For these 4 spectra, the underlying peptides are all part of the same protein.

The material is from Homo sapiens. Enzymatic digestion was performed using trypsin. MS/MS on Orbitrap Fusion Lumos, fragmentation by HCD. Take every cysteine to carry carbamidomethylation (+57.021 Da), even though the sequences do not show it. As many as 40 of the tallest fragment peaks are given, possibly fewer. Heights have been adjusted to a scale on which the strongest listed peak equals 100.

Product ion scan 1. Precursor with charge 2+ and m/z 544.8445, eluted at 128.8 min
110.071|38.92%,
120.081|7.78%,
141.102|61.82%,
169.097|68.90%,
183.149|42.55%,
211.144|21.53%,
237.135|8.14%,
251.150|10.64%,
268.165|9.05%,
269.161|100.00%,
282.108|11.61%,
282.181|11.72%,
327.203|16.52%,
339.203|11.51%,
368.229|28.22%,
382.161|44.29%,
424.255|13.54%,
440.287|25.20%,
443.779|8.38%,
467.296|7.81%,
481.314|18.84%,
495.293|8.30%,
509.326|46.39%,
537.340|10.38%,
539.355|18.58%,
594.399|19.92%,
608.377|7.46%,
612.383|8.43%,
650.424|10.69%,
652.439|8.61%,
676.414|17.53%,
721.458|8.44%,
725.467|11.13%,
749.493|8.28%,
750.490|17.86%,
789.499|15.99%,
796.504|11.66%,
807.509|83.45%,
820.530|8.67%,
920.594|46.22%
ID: APLGGVILVHL
Estimated confidence: 99%
Not ruled out: none close
Identified fragments: 269.161 y2, 368.229 y3, 481.314 y4, 594.399 y5, 750.490 y7, 807.509 y8, 920.594 y9, 509.326 y10^2, 169.097 b2, 282.181 b3, 339.203 b4, 495.293 b6, 608.377 b7, 721.458 b8, 820.530 b9, 251.150 y2-18, 141.102 a2, 467.296 a6, 183.149 internal PL-28, 211.144 internal PL, 237.135 internal VH, 268.165 internal PLG, 327.203 internal LGGV, 424.255 internal PLGGV, 537.340 internal PLGGVI, 110.071 H immonium

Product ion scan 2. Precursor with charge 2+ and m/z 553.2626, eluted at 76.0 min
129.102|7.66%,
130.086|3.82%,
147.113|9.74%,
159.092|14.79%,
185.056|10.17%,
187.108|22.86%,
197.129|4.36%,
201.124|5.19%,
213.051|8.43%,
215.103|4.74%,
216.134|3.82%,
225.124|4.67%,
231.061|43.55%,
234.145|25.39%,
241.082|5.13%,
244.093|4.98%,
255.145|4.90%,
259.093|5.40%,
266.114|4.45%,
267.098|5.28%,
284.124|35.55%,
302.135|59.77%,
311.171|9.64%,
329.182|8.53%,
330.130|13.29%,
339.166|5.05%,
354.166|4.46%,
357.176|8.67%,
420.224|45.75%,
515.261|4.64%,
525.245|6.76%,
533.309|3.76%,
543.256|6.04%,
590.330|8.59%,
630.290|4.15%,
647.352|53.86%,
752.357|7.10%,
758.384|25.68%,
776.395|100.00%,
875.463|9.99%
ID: DN(deam)VEGGIWSK
Estimated confidence: 98%
Not ruled out: none close
Identified fragments: 147.113 y1, 234.145 y2, 420.224 y3, 533.309 y4, 590.330 y5, 647.352 y6, 776.395 y7, 875.463 y8, 231.061 b2, 330.130 b3, 129.102 y1-18, 130.086 y1-17, 216.134 y2-18, 758.384 y7-18, 213.051 b2-18, 302.135 a3, 187.108 internal N(deam)V-28, 215.103 internal N(deam)V, 244.093 internal EGG, 357.176 internal EGGI, 159.092 W immonium

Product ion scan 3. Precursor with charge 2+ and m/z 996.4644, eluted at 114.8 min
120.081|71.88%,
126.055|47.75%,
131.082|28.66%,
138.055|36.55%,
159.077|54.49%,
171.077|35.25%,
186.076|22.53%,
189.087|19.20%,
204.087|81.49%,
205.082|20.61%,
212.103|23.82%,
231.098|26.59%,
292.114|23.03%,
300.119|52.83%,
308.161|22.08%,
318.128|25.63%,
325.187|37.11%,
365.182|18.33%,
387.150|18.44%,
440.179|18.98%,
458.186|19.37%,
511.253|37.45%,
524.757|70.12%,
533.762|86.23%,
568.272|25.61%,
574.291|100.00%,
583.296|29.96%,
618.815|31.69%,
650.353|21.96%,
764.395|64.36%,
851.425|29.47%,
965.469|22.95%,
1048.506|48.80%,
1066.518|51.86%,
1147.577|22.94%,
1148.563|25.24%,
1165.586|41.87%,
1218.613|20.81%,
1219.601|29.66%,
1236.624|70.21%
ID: NPLGEGPVSNTVAFSTESAD
Estimated confidence: 99%
Not ruled out: none close
Identified fragments: 205.082 y2, 292.114 y3, 212.103 b2, 325.187 b3, 511.253 b5, 568.272 b6, 764.395 b8, 851.425 b9, 965.469 b10, 1066.518 b11, 1165.586 b12, 1236.624 b13, 308.161 b3-17, 365.182 b4-17, 1048.506 b11-18, 1147.577 b12-18, 1148.563 b12-17, 1218.613 b13-18, 1219.601 b13-17, 131.082 internal SA-28, 159.077 internal SA, 171.077 internal ST-18, 189.087 internal ST, 231.098 internal TE, 300.119 internal STE-18, 318.128 internal STE, 120.081 F immonium

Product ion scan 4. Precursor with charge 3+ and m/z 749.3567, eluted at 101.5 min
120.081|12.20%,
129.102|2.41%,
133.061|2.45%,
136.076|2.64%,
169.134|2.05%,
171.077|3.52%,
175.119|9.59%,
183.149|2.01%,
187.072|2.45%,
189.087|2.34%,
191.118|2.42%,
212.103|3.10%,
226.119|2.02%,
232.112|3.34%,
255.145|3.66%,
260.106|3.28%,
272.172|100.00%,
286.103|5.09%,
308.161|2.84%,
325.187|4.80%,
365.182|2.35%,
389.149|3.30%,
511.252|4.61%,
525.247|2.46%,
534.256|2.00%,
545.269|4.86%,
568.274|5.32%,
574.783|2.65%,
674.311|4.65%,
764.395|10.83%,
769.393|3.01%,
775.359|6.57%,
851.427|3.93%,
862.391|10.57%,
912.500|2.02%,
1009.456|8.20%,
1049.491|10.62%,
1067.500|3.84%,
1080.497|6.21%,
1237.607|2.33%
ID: NPLGEGPVSN(deam)TVAFSTESADPR
Estimated confidence: 95%
Not ruled out: none close
Identified fragments: 175.119 y1, 272.172 y2, 545.269 y5, 674.311 y6, 775.359 y7, 862.391 y8, 1009.456 y9, 1080.497 y10, 212.103 b2, 325.187 b3, 511.252 b5, 568.274 b6, 764.395 b8, 851.427 b9, 1067.500 b11, 1237.607 b13, 255.145 y2-17, 308.161 b3-17, 365.182 b4-17, 1049.491 b11-18, 171.077 internal ST-18, 187.072 internal GE, 189.087 internal ST, 120.081 F immonium

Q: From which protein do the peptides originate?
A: Target of Nesh-SH3 (ABI3BP, Q7Z7G0).

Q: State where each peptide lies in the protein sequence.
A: DNVEGGIWSK (196-205), APLGGVILVHL (265-275), NPLGEGPVSNTVAFSTESAD (908-927), NPLGEGPVSNTVAFSTESADPR (908-929).

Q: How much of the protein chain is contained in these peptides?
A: A total of 43 of 1068 residues (4%).